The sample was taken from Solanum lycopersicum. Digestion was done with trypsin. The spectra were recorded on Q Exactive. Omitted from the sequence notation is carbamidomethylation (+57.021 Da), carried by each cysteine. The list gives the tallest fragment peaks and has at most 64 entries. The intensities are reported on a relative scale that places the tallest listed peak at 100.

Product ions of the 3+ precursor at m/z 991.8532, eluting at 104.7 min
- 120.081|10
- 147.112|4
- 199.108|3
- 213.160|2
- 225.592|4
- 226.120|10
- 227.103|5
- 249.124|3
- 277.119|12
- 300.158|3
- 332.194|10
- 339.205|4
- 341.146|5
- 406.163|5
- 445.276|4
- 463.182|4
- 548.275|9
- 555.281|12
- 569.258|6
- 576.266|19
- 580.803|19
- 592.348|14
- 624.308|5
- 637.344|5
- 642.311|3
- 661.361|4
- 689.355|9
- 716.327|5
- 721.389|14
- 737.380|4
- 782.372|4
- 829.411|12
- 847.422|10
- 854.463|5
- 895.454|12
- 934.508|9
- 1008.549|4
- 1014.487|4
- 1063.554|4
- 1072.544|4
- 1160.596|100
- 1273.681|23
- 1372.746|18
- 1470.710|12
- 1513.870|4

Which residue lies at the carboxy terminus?
That is lysine (K).

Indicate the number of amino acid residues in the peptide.
Residues: 27.

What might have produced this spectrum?
FEEGIIGTPQLTDSIVLPENVEFLGQK (0.99)

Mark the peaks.
120.08 = imm F, 147.11 = y(1), 199.11 = internal TP, 213.16 = internal IV, 226.12 = internal PQ, 227.10 = internal PE, 249.12 = a(2), 277.12 = b(2), 300.16 = internal EGI, 332.19 = y(3), 339.21 = internal PQL, 341.15 = internal PEN, 406.16 = b(3), 445.28 = y(4), 463.18 = b(4), 548.28 = a(5), 555.28 = internal PQLTD, 569.26 = internal PENVE, 576.27 = b(5), 580.80 = y(10)(2+), 592.35 = y(5), 637.34 = y(11)(2+), 642.31 = internal PQLTDS, 661.36 = a(6), 689.36 = b(6), 716.33 = internal PENVEF, 721.39 = y(6), 829.41 = b(8)-H2O, 847.42 = b(8), 934.51 = y(8), 1063.55 = y(9), 1072.54 = b(10), 1160.60 = y(10), 1273.68 = y(11), 1372.75 = y(12), 1470.71 = b(14)-H2O

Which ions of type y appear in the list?
y1, y3, y4, y5, y6, y8, y9, y10, y11 and y12.

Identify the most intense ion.
The peak at m/z 1160.596 belongs to y(10), i.e. the last 10 residues (PENVEFLGQK), charge 1+.

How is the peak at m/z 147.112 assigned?
That peak, m/z 147.112, is y(1): the last residue (K), charge 1+.